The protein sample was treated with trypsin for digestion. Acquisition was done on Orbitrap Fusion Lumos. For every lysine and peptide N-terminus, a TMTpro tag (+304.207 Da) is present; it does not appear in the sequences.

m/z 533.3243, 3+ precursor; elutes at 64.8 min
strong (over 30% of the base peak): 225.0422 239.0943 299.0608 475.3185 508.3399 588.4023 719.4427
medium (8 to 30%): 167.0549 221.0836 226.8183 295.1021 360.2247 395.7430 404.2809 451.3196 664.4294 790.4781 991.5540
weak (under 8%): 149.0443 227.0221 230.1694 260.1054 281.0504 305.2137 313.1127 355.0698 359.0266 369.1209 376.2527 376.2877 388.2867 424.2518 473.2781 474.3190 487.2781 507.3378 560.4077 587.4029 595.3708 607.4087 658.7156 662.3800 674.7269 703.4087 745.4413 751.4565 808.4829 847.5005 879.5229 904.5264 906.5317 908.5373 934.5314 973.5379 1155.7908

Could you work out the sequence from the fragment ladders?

The precursor, m/z 533.3243 with charge state 3+, has neutral mass 1596.951 Da.

y series from the C-terminal end, starting value H2O + H+ (19.018):
y1 451.3196: +432.3018 = K(+304.21)
y2 508.3399: +57.0203 = G
y3 607.4087: +99.0688 = V
y4 664.4294: +57.0207 = G
y5 751.4565: +87.0271 = S
y6 808.4829: +57.0264 = G
y7 879.5229: +71.0400 = A
Last y ion to whole peptide (MH+): 718.44 = an unresolved gap

We read the b series from the N-terminus, starting from a proton (1.007):
b1 404.2809: +403.2736 = V with the terminal +304.21
b2 475.3185: +71.0376 = A
b3 588.4023: +113.0838 = L/I
b4 719.4427: +131.0404 = M
b5 790.4781: +71.0354 = A
b6 847.5005: +57.0224 = G
b7 934.5314: +87.0309 = S
b8 991.5540: +57.0226 = G
The last b ion falls 588.39 short of MH+ minus water, which corresponds to a gap (could be K(+304.21) + R, in either order)

The match is the peptide VAIMAGSGVGK. Its calculated mass is 1596.952 Da. The steps do not tell L from I, so the letters chosen there are not shown by the ladders.

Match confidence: high, 99%
Fragment annotation: 260.1054 int. MAG, 305.2137 whole tag, 376.2877 a1, 395.7430 y6-H2O²⁺, 404.2809 b1, 451.3196 y1, 475.3185 b2, 508.3399 y2, 560.4077 a3, 588.4023 b3, 607.4087 y3, 664.4294 y4, 719.4427 b4, 751.4565 y5, 790.4781 b5, 808.4829 y6, 847.5005 b6, 879.5229 y7, 906.5317 a7, 934.5314 b7, 973.5379 b8-H2O, 991.5540 b8